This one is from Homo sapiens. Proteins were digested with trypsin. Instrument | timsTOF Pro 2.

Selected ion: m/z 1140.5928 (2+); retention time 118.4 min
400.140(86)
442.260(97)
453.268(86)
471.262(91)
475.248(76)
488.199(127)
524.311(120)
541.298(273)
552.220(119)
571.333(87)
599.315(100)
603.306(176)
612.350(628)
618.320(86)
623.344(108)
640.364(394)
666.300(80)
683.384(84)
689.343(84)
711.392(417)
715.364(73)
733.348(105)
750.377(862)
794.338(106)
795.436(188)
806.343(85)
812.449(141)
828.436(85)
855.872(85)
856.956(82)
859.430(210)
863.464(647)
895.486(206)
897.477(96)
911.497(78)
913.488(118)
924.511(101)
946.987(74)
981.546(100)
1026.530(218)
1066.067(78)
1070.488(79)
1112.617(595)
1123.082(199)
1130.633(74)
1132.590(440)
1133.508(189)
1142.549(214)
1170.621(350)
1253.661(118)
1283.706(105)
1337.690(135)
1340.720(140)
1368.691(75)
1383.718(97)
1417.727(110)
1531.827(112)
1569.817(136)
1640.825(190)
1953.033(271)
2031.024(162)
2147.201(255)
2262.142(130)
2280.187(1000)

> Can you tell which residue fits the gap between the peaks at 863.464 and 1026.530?
Difference 163.066, in line with tyrosine (Y) (residue mass 163.063).

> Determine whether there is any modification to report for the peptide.
No, none to report.

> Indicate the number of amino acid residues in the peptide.
It contains 20 residues.

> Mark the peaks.
y4 (475.248) | y5 (603.306) | y6 (750.377) | y7 (863.464) | y8 (1026.530) | y10 (1253.661) | y13 (1569.817) | y14 (1640.825) | b5 (541.298) | b6 (640.364) | b7 (711.392) | b8 (812.449) | b9 (913.488) | b13 (1417.727) | y6-17 (733.348) | y10-18^2 (618.320) | b6-17 (623.344) | b8-17 (795.436) | b9-18 (895.486) | b18-18 (2031.024) | b19-17^2 (1066.067) | prec (2280.187)

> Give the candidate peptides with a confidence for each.
ENIIAVATTNNLYIFQDKVN (high)

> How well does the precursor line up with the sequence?
Compared with the calculated m/z (1140.5972), the error amounts to -3.8 ppm.

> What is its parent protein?
Serine/threonine-protein phosphatase 2A 55 kDa regulatory subunit B alpha isoform (PPP2R2A, P63151), residues 428 to 447.

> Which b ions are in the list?
b5, b6, b7, b8, b9 and b13.

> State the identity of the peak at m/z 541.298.
The peak at m/z 541.298 belongs to b5, i.e. the first 5 residues (ENIIA), charge 1+.